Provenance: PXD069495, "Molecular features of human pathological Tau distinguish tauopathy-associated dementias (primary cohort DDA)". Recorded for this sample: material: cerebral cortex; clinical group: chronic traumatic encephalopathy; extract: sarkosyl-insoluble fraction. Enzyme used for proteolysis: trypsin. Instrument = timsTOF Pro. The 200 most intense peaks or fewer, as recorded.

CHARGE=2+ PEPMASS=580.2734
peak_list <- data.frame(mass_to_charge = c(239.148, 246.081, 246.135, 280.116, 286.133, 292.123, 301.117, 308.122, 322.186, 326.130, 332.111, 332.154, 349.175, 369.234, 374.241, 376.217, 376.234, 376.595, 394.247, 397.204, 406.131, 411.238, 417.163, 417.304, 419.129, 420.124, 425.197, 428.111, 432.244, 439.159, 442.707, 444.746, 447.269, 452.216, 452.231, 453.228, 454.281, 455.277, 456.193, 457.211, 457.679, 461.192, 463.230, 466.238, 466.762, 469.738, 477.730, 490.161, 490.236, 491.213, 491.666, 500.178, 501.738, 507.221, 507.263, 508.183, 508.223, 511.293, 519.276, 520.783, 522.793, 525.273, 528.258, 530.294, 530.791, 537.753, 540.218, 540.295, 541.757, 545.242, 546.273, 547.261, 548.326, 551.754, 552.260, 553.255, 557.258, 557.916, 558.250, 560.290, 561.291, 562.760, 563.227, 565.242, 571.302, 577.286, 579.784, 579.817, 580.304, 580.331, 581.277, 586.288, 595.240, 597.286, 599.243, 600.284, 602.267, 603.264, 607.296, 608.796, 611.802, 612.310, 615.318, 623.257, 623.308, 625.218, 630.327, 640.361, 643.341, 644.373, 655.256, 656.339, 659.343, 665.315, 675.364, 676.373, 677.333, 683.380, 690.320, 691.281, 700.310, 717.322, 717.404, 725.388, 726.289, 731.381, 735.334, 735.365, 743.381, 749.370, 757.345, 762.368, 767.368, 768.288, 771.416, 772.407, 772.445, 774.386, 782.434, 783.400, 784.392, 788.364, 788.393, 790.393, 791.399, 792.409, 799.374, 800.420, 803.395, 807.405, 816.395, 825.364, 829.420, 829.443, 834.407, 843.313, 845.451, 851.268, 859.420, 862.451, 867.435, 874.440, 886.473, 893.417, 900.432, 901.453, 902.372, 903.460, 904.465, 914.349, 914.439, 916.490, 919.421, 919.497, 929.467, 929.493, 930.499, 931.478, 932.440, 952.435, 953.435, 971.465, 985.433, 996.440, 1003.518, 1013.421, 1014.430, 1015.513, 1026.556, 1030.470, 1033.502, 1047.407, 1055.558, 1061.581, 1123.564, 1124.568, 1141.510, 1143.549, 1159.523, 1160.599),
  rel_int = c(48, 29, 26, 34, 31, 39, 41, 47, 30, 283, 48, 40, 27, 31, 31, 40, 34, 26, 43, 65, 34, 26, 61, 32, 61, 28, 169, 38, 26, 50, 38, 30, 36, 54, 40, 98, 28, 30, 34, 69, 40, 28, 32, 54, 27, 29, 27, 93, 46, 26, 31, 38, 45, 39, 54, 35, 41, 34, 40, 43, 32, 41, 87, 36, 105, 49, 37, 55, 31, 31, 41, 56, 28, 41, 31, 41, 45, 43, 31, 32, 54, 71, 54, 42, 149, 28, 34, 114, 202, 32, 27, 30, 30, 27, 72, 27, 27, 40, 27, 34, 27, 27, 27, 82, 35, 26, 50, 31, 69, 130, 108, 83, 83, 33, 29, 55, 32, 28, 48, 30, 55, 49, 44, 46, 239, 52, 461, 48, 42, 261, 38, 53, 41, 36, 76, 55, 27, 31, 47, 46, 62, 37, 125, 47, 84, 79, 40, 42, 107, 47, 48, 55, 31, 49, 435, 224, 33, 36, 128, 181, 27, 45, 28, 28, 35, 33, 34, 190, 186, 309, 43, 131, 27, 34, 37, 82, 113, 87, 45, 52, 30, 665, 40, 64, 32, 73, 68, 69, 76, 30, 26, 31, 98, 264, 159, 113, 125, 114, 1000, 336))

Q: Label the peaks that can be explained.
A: 308.122 b3-H2O, 326.130 b3, 397.204 a4, 425.197 b4, 432.244 y4, 457.679 b8^2+, 490.161 internal C[Propionamide]EDA, 551.754 y9^2+, 552.260 y9^2+ 13C, 561.291 y5, 599.243 b5, 717.322 y6-H2O, 735.334 y6, 816.395 y7-H2O, 834.407 y7, 843.313 b7, 914.349 b8, 971.465 y8, 1013.421 b9, 1014.430 b9 13C, 1159.523 p

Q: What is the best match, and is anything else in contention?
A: GMHVC[Propionamide]EDAVK
Confidence: secure, 99%

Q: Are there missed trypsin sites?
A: Missed cleavages: none.

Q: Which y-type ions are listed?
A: y4, y5, y6, y7, y8 and y9.